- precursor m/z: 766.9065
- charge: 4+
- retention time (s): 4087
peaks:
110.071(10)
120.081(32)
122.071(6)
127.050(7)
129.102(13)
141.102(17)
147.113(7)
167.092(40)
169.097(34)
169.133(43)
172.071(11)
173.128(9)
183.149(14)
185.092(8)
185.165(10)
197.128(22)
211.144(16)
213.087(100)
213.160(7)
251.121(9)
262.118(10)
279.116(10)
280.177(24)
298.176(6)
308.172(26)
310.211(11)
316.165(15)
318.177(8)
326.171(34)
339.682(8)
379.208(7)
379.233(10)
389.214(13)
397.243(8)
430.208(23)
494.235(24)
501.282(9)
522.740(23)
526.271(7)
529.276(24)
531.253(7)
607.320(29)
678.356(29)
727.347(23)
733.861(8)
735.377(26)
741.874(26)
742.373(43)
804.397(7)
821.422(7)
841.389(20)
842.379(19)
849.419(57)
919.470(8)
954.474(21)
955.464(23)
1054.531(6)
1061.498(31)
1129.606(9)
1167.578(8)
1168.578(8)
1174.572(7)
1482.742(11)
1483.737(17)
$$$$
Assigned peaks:
y1 147.113
y3 318.177
y4 389.214
y5 526.271
y8 727.347
y9 841.389
y10 954.474
y12 1167.578
y15 1482.742
y15^2 741.874
b2 308.172
b3 379.208
b4 494.235
b5 607.320
b6 678.356
b6^2 339.682
b7 735.377
b8 849.419
b10 1061.498
b10^2 531.253
b11 1174.572
y1-18 129.102
b10-17^2 522.740
a1 167.092
a2 280.177
a8 821.422
int. PA-28 141.102
int. PA 169.097
int. PV-28 169.133
int. GN 172.071
int. LP-28 183.149
int. PD-28 185.092
int. LV-28 185.165
int. PV 197.128
int. LP 211.144
int. PD 213.087
int. LV 213.160
int. FN 262.118
int. VLP 310.211
int. PAF 316.165
int. PDL 326.171
int. PAFN 430.208
int. PAFNV 529.276
immonium H 110.071
immonium F 120.081
y15^2 13C 742.373
y12 13C 1168.578
y15 13C 1483.737
Candidate sequences: {"H(cam)IADLAGNPDLVLPVPAFNVINGGSHAGNK": "very weak", "(cam)-HIADLAGNPDLVLPVPAFNVINGGSHAGNK": "very weak"}
The site of the modification is ambiguous.
Neutral mass: 3063.597 Da

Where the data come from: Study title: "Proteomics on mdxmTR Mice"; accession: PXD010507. Material from Mus musculus was analysed. The protease used was trypsin. MS instrument: Q Exactive.